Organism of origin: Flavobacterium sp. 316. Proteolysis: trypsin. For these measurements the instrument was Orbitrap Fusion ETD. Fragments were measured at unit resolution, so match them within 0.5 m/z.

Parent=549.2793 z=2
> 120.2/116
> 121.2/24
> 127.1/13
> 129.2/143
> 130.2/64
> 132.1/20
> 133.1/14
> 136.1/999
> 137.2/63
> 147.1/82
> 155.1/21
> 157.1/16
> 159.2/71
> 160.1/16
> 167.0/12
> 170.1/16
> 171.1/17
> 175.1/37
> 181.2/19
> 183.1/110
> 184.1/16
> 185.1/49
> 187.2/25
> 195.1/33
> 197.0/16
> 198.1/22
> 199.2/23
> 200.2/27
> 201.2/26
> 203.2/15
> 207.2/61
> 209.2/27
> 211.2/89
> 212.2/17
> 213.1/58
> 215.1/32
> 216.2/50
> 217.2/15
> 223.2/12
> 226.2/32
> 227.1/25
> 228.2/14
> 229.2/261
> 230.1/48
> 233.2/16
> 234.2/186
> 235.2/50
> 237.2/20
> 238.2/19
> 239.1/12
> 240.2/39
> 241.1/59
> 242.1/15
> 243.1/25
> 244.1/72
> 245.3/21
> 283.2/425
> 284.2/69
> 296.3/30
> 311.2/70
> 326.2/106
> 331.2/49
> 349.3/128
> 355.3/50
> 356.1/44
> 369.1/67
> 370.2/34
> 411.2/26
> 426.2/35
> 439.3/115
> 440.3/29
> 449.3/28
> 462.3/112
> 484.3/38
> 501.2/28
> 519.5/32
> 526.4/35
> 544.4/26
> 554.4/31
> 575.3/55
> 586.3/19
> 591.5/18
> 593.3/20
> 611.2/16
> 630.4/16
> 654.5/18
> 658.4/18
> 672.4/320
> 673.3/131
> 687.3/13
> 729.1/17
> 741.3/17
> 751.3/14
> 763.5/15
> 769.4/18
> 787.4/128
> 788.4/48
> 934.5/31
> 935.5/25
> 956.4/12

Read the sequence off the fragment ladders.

The 2+ precursor ion, m/z 549.2793, has neutral mass 1096.544 Da.

y ions: C-terminus first, starting mass water plus a proton (19.018):
y1 147.1: +128.1 = K/Q
y2 234.2: +87.1 = S
y3 349.3: +115.1 = D
y4 462.3: +113.0 = L/I
y5 575.3: +113.0 = L/I
y6 672.4: +97.1 = P
y7 787.4: +115.0 = D
y8 934.5: +147.1 = F
Spacing between the final y ion and MH+: 163.1 = Y

b-ion series, N-terminus onward, starting at 1.007 (a proton):
b2 311.2: +310.2 = a gap consistent with F + Y, or M(+15.99) + Y
b3 426.2: +115.0 = D

The peptide assignment is YFDPLLDSK, for which the calculated mass is 1096.544 Da. Telling L from I or K from Q takes more than these masses.

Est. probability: 0.99
Assigned peaks:
- 147.1: y1
- 234.2: y2
- 349.3: y3
- 462.3: y4
- 575.3: y5
- 672.4: y6
- 787.4: y7
- 934.5: y8
- 311.2: b2
- 426.2: b3
- 129.2: y1-H2O
- 216.2: y2-H2O
- 331.2: y3-H2O
- 283.2: a2
- 120.2: immonium F
- 673.3: y6 iso1
- 788.4: y7 iso1